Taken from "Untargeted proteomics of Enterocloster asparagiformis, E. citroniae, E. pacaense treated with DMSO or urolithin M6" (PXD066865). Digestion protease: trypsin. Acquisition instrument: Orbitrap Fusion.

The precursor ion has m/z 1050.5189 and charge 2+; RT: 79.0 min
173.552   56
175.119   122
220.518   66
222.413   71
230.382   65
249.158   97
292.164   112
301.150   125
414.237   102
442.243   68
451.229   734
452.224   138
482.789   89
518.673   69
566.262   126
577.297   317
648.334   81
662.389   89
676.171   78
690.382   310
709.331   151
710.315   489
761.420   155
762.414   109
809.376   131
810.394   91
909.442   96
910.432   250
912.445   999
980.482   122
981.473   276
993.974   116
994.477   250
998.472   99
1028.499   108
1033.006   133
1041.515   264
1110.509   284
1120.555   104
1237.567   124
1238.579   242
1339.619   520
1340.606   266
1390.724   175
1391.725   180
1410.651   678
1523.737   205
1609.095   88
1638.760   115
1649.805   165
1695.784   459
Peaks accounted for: 175.119 = y1 +R | 451.229 = y3 +FE | 566.262 = y4 +N(+0.98) | 710.315 = y6 +SG | 809.376 = y7 +V | 910.432 = y8 +T | 981.473 = y9 +A | 1110.509 = y10 +E | 1238.579 = y11 +Q | 1339.619 = y12 +T | 1410.651 = y13 +A | 1523.737 = y14 +I | 1638.760 = y15 +D | 1695.784 = y16 +G | 912.445 = y17++ +K | 993.974 = y18++ +Y | 577.297 = b5 | 690.382 = b6 +I | 761.420 = b7 +A | 1390.724 = b13 | 1649.805 = b16 +SGN(+0.98) | 249.158 = a2 | 662.389 = a6 | 1041.515 = prec-H2O++ | 292.164 = int(YK) | 301.150 = int(KGD) | 414.237 = int(KGDI) | 994.477 = y18++ isotope | 1391.725 = b13 isotope
Sequence: IYKGDIATQEATVSGN(+0.98)FER (secure, 99%)
PTMs: deamidation on N16; Formula: C91H142N24O33; Backbone bonds with an ion: 16 of 18; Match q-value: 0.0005